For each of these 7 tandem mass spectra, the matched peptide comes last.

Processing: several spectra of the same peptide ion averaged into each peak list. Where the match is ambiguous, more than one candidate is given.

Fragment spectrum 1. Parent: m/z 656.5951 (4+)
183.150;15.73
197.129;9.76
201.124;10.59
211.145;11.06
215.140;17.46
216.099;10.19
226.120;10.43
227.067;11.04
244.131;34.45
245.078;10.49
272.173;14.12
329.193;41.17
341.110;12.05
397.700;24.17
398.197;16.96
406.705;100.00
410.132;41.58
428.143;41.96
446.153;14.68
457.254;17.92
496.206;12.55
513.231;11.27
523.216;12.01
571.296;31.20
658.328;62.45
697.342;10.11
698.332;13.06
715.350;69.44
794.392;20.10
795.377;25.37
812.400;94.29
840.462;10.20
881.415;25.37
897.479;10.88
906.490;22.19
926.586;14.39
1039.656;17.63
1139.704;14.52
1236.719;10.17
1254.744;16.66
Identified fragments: 183.150: int LP-CO | 197.129: int PV | 201.124: int SL | 211.145: int LP | 215.140: int IT | 216.099: int TN | 227.067: b(2)-H2O | 245.078: b(2) | 272.173: y(2) | 329.193: y(3) | 341.110: b(3)-H2O | 397.700: y(8)-H2O++ | 398.197: y(8)-H2O++ isotope | 406.705: y(8)++ | 428.143: b(4)-H2O | 446.153: b(4) | 457.254: y(4) | 571.296: y(5) | 658.328: y(6) | 697.342: y(7)-H2O | 715.350: y(7) | 794.392: y(8)-H2O | 795.377: y(8)-NH3 | 812.400: y(8) | 840.462: b(15)-H2O++ | 897.479: b(16)-H2O++ | 906.490: b(16)++
Candidate: EDNSLPVRKPSFLITNPGSNQGPR, 90%
Bond coverage: 9 of 23; Source protein: Alkyl hydroperoxide reductase subunit F (ahpF, P35340); Residues whose order the peaks leave open: E1-D2, N3-S4, L5-N16, P23-R24

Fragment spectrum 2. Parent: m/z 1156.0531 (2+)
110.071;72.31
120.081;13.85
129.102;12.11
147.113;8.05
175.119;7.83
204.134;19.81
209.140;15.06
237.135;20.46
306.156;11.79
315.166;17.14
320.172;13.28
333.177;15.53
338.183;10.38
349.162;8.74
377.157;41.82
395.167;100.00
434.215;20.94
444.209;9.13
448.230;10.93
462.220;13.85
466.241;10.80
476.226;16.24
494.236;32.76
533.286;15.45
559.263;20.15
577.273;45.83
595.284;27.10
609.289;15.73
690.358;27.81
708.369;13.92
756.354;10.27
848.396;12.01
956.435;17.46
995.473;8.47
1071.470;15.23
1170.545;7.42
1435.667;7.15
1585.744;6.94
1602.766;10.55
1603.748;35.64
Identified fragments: 110.071: imm(H) | 120.081: imm(F) | 129.102: y(1)-H2O | 147.113: y(1) | 204.134: y(2) | 209.140: int HV-CO | 237.135: int HV | 306.156: int PAH | 315.166: y(3)-H2O | 320.172: int HVT-H2O | 333.177: y(3) | 338.183: int HVT | 377.157: b(3)-H2O | 395.167: b(3) | 434.215: int PAHQ | 444.209: y(4)-H2O | 462.220: y(4) | 466.241: a(4) | 476.226: b(4)-H2O | 494.236: b(4) | 533.286: int PAHQV | 577.273: b(5)-H2O | 595.284: b(5) | 609.289: y(5) | 690.358: b(6)-H2O | 708.369: b(6) | 756.354: y(6) | 956.435: y(8) | 1071.470: y(9) | 1170.545: y(10) | 1435.667: y(12) | 1585.744: y(14)-H2O | 1603.748: y(14)
Candidate: EQHVTIPAHQVN[Deamidated]AEFFEEGK, 99%
Bond coverage: 14 of 19; Source protein: Glutamine synthetase (glnA, P0A9C5); Residues whose order the peaks leave open: E1-H3, P7-A8, H9-Q10, A13-E14

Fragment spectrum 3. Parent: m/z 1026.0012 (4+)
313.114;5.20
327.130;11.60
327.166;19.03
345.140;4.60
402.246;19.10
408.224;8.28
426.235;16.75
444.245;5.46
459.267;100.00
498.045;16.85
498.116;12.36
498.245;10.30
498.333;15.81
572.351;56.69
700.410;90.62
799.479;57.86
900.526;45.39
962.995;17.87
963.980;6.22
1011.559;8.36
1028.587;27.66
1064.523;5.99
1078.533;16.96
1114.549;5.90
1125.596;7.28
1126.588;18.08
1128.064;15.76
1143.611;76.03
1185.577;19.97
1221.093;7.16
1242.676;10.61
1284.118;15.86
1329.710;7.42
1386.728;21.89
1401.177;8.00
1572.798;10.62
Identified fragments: 327.130: int DQT-H2O | 345.140: int DQT | 402.246: y(3) | 459.267: y(4) | 572.351: y(5) | 700.410: y(6) | 799.479: y(7) | 900.526: y(8) | 1011.559: y(9)-NH3 | 1028.587: y(9) | 1064.523: b(21)++ | 1125.596: y(10)-H2O | 1126.588: y(10)-NH3 | 1143.611: y(10) | 1242.676: y(11) | 1329.710: y(12) | 1386.728: y(13) | 1572.798: y(15)
Candidate: DTTPTTVN[Deamidated]GGTVHFKGEVVN[Deamidated]AAC[Carbamidomethyl]AVDAGSVDQTVQLGQVR, 90%
Bond coverage: 13 of 39; Residues whose order the peaks leave open: D1-A21, A22-V25, D26-A27, Q38-R40

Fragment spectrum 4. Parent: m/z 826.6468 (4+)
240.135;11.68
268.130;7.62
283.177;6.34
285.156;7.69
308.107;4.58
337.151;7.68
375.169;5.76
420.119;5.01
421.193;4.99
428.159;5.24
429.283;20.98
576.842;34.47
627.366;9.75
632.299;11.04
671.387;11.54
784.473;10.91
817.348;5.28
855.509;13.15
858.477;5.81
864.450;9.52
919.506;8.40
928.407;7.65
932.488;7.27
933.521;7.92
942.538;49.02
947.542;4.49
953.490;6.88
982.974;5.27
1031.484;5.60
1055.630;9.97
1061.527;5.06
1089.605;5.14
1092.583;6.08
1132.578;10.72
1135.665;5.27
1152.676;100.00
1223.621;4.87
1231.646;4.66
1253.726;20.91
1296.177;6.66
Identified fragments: 268.130: b(3)-H2O | 283.177: int PGK | 375.169: int C[Carbamidomethyl]IT | 420.119: int C[Carbamidomethyl]GSD | 428.159: b(4)-H2O | 429.283: y(4) | 576.842: y(11)++ | 627.366: y(12)++ | 671.387: y(6) | 784.473: y(7) | 855.509: y(8) | 942.538: y(9) | 1055.630: y(10) | 1135.665: y(11)-NH3 | 1152.676: y(11) | 1253.726: y(12)
Candidate: EGVC[Carbamidomethyl]GSDGLN[Deamidated]MN[Deamidated]GKN[Deamidated]GLAC[Carbamidomethyl]ITPISALNQPGKK, 90%
Bond coverage: 8 of 31; Source protein: Succinate dehydrogenase iron-sulfur subunit (sdhB, P07014); Residues whose order the peaks leave open: E1-I20, N27-Q28, P29-K32

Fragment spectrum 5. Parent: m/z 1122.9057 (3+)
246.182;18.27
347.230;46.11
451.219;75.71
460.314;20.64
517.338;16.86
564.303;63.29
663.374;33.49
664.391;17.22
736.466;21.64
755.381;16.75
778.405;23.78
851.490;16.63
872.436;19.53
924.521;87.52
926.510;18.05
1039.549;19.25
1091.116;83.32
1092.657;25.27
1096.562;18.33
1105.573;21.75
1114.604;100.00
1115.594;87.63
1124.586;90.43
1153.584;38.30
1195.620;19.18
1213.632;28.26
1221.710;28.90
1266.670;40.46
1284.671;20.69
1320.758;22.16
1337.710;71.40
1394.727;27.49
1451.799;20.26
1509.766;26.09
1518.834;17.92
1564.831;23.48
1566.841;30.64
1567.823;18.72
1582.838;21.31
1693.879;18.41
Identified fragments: 517.338: y(4) | 778.405: int PYFIEK | 872.436: b(8) | 924.521: y(7) | 1039.549: y(8) | 1096.562: b(10)-H2O | 1153.584: y(9) | 1195.620: b(11)-H2O | 1213.632: b(11) | 1266.670: y(10) | 1284.671: b(12) | 1337.710: y(11) | 1564.831: y(13) | 1693.879: y(14)
Candidate: ELGTKDDLLEVAM[Oxidation]ELENIALNDPYFIEKK, 90%
Bond coverage: 11 of 28; Source protein: Citrate synthase (gltA, P0ABH7); Residues whose order the peaks leave open: E1-L8, L9-V11, M13-L15, N17-I18, P23-F25, I26-K29

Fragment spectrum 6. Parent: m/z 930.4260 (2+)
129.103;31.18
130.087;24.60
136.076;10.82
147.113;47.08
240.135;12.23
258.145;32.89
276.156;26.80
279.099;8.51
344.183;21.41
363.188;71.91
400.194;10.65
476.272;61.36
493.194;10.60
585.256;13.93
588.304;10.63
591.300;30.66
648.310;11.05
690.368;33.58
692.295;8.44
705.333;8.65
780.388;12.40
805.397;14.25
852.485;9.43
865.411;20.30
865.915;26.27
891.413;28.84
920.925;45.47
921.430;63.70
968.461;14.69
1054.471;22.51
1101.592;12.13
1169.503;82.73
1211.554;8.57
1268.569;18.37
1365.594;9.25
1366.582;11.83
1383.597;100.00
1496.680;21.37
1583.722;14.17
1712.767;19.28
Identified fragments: 129.103: y(1)-H2O | 130.087: y(1)-NH3 | 136.076: imm(Y) | 147.113: y(1) | 258.145: y(2)-H2O | 276.156: y(2) | 279.099: int YD | 363.188: y(3) | 476.272: y(4) | 493.194: int YDVD | 591.300: y(5) | 690.368: y(6) | 805.397: y(7) | 921.430: parent-H2O++ | 968.461: y(8) | 1211.554: y(10) | 1366.582: b(11)-H2O
Candidate: EN[Deamidated]RFTGWYDVDLSEK, 99%
Bond coverage: 9 of 14; Source protein: 2,3-bisphosphoglycerate-dependent phosphoglycerate mutase (gpmA, P62707); Residues whose order the peaks leave open: E1-T5, G6-W7

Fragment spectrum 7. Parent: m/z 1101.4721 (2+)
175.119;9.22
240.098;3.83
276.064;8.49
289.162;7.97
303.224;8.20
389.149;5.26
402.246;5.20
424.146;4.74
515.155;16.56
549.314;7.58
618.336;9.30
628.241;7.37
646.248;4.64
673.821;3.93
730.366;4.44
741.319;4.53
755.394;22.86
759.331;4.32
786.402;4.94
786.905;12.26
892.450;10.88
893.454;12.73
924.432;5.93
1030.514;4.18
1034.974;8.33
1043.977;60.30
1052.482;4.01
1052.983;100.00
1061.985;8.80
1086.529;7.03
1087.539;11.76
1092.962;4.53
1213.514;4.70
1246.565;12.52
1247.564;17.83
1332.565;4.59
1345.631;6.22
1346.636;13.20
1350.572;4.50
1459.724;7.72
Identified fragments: 175.119: y(1) | 240.098: b(2)-H2O | 289.162: y(2) | 389.149: int C[Carbamidomethyl]DL | 402.246: y(3) | 515.155: b(4)-H2O | 549.314: y(4) | 618.336: y(5)-H2O | 628.241: b(5)-H2O | 646.248: b(5) | 741.319: b(6)-H2O | 755.394: y(6)-H2O | 759.331: b(6) | 1052.482: parent-H3PO4++ | 1092.962: parent-NH3++
Candidate: EQC[Carbamidomethyl]DLLVC[Carbamidomethyl]GHH[Phospho]HSFINR, 90%
Bond coverage: 6 of 16; Source protein: Universal stress protein D (uspD, P0AAB8); Residues whose order the peaks leave open: E1-L5, V7-S13

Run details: This one is from Escherichia coli. The method of fragmentation was HCD.